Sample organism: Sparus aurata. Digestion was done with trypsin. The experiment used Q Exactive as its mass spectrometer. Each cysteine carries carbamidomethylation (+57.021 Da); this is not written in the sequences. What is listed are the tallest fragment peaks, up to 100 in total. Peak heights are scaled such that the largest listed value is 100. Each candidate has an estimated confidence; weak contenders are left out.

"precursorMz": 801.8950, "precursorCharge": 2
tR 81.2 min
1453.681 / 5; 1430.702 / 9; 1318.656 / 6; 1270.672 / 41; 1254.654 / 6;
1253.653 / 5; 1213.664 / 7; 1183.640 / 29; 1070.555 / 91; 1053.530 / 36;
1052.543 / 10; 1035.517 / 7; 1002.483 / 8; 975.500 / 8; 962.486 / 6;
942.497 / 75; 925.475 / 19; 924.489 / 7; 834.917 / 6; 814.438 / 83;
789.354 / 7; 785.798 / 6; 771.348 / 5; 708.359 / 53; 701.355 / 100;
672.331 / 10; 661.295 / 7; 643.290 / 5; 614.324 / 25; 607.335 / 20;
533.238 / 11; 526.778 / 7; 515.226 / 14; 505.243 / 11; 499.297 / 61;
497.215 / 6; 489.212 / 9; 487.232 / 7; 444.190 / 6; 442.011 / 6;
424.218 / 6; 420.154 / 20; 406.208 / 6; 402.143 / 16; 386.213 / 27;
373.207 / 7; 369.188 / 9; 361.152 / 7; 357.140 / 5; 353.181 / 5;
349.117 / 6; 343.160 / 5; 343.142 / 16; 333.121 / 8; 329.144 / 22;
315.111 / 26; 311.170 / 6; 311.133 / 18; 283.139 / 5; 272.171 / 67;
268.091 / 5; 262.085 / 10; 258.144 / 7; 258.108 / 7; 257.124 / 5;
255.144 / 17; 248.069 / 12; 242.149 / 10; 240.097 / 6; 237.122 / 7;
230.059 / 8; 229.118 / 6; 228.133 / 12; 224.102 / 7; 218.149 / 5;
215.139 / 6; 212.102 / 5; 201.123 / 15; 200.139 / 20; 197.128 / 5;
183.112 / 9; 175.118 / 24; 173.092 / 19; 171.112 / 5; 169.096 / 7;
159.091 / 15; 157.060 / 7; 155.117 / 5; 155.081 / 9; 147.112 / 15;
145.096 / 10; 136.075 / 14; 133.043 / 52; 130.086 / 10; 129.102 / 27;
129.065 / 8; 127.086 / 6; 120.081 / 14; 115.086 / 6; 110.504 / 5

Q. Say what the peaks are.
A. {"175.12": "y(1) +R", "272.17": "y(2) +P", "386.21": "y(3) +N", "499.30": "y(4) +L", "614.32": "y(5) +D", "701.36": "y(6) +S", "814.44": "y(7) +L", "942.50": "y(8) +Q", "1070.56": "y(9) +Q", "1183.64": "y(10) +L", "1270.67": "y(11) +S", "1430.70": "y(12) +C", "173.09": "b(2) +AT", "333.12": "b(3) +C", "420.15": "b(4) +S", "533.24": "b(5) +L", "661.30": "b(6) +Q", "789.35": "b(7) +Q", "255.14": "y(2)-NH3", "369.19": "y(3)-NH3", "924.49": "y(8)-H2O", "925.48": "y(8)-NH3", "1052.54": "y(9)-H2O", "1053.53": "y(9)-NH3", "526.78": "y(9)-H2O++", "1253.65": "y(11)-NH3", "155.08": "b(2)-H2O", "315.11": "b(3)-H2O", "402.14": "b(4)-H2O", "515.23": "b(5)-H2O", "643.29": "b(6)-H2O", "771.35": "b(7)-H2O", "145.10": "a(2)", "505.24": "a(5)", "183.11": "int SL-H2O", "200.14": "int LN-CO", "201.12": "int SL", "212.10": "int NP", "228.13": "int LN", "229.12": "int DL", "230.06": "int CS-H2O", "242.15": "int LQ", "248.07": "int CS", "257.12": "int QQ", "262.09": "int TC", "343.14": "int CSL-H2O", "343.16": "int DLN", "349.12": "int TCS", "361.15": "int CSL", "489.21": "int CSLQ", "133.04": "imm. C(cam)", "1254.65": "y(11)-NH3 iso1"}

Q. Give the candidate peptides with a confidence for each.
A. ATCSLQQLSDLNPR, almost certain

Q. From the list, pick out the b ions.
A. b2, b3, b4, b5, b6 and b7.